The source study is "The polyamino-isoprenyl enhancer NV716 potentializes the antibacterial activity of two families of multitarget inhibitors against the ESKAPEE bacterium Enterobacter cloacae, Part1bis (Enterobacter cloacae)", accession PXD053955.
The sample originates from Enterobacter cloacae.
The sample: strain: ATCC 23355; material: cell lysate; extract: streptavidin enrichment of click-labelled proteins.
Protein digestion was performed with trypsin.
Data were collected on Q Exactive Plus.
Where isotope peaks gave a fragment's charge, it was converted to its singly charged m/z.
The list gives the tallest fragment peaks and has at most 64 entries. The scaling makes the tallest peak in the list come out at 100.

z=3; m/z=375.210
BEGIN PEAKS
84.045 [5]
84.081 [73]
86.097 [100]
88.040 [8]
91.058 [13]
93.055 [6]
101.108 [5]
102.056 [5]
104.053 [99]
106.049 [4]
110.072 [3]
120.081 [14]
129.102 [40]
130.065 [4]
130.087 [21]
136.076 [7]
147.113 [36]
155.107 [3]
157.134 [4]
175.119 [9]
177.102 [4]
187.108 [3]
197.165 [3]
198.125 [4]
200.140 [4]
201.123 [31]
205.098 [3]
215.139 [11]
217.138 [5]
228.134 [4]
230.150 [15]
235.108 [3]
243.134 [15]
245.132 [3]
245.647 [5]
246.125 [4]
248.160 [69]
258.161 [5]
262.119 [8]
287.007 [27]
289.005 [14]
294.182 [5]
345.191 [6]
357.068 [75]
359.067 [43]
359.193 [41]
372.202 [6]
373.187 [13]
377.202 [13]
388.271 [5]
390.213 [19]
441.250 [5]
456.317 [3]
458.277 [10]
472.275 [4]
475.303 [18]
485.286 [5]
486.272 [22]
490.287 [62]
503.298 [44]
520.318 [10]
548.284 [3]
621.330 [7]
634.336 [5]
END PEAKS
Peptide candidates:
- KFNLMLETK (confidence 99%)
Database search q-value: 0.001 | Neutral mass: 1122.608 Da | Residues whose order the peaks leave open: K1-N3
Peaks accounted for:
BEGIN PEAKS
84.045 [5] <immonium E-H2O>
84.081 [73] <immonium K-NH3>
86.097 [100] <immonium L/I>
88.040 [8] <none>
91.058 [13] <none>
93.055 [6] <none>
101.108 [5] <a1>
102.056 [5] <immonium E>
104.053 [99] <immonium M>
106.049 [4] <none>
110.072 [3] <none>
120.081 [14] <immonium F>
129.102 [40] <y1-H2O>
130.065 [4] <none>
130.087 [21] <y1-NH3>
136.076 [7] <none>
147.113 [36] <y1>
155.107 [3] <none>
157.134 [4] <none>
175.119 [9] <none>
177.102 [4] <none>
187.108 [3] <none>
197.165 [3] <none>
198.125 [4] <none>
200.140 [4] <int(NL-CO)>
201.123 [31] <none>
205.098 [3] <none>
215.139 [11] <int(LE-CO)>
217.138 [5] <int(LM-CO)>
228.134 [4] <int(NL)>
230.150 [15] <y2-H2O>
235.108 [3] <none>
243.134 [15] <int(LE)>
245.132 [3] <int(LM)>
245.647 [5] <y4++>
246.125 [4] <none>
248.160 [69] <y2>
258.161 [5] <b2-H2O>
262.119 [8] <int(FN)>
287.007 [27] <none>
289.005 [14] <none>
294.182 [5] <none>
345.191 [6] <none>
357.068 [75] <none>
359.067 [43] <none>
359.193 [41] <y3-H2O>
372.202 [6] <b3-H2O>
373.187 [13] <b3-NH3>
377.202 [13] <y3>
388.271 [5] <none>
390.213 [19] <b3>
441.250 [5] <none>
456.317 [3] <none>
458.277 [10] <none>
472.275 [4] <y4-H2O>
475.303 [18] <a4>
485.286 [5] <b4-H2O>
486.272 [22] <b4-NH3>
490.287 [62] <y4>
503.298 [44] <b4>
520.318 [10] <none>
548.284 [3] <none>
621.330 [7] <y5>
634.336 [5] <b5>
END PEAKS